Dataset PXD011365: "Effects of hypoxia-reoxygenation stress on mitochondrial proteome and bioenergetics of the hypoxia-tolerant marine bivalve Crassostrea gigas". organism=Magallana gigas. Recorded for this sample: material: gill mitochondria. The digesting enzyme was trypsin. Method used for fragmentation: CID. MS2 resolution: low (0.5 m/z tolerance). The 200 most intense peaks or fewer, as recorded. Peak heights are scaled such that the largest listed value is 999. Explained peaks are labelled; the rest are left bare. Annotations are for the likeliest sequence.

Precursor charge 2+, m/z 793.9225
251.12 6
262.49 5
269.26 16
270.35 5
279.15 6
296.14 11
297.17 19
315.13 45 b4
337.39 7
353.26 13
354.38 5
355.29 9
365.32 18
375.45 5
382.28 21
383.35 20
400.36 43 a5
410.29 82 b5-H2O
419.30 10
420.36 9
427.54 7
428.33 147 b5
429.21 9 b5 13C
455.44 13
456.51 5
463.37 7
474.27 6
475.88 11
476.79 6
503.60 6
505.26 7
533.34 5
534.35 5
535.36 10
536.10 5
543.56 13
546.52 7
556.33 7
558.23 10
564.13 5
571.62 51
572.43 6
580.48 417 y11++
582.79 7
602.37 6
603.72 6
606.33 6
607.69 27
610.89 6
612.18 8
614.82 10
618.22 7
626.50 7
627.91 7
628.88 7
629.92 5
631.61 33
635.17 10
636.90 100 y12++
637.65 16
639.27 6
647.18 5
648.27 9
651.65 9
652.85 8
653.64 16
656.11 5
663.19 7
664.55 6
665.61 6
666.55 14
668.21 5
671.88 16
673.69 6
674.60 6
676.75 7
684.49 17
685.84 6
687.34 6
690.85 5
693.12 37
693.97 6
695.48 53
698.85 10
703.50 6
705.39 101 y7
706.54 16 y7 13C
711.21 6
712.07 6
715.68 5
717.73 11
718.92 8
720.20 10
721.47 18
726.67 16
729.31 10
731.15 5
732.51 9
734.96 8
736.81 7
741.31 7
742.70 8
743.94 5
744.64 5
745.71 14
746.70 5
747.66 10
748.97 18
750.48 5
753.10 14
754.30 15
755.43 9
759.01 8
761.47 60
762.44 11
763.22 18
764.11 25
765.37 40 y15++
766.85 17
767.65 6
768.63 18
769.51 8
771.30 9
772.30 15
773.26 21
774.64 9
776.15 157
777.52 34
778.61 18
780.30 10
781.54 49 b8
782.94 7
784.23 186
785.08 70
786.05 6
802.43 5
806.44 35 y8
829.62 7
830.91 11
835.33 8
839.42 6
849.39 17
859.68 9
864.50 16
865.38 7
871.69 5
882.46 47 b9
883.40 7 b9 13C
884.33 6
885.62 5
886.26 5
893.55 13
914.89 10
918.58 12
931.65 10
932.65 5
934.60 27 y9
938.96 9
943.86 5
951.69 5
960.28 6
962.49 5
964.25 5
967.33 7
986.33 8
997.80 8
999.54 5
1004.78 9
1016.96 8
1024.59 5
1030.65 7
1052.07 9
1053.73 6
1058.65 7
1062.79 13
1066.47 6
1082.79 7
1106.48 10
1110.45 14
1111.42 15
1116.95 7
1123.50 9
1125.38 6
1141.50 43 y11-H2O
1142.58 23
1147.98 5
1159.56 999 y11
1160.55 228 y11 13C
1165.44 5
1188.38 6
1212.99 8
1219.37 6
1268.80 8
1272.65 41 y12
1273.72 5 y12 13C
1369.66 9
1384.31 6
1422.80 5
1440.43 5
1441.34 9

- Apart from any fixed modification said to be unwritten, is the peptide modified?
  Nope.

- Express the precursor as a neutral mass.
  1585.830 Da, found by subtracting 1.00728 from the m/z and multiplying the difference by 2.

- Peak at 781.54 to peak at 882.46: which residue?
  The observed gap, 100.92, agrees with the residue mass of threonine (T), 101.05.

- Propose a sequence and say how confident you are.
  - GGSIIPQQTPSTTTAK - 99%

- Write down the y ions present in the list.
  y7, y8, y9, y11, y12 and y15.

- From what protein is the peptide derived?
  P-type domain-containing protein (A0A8W8IXY4), residues 813 to 828; the same sequence is also encoded elsewhere (other genes: 1).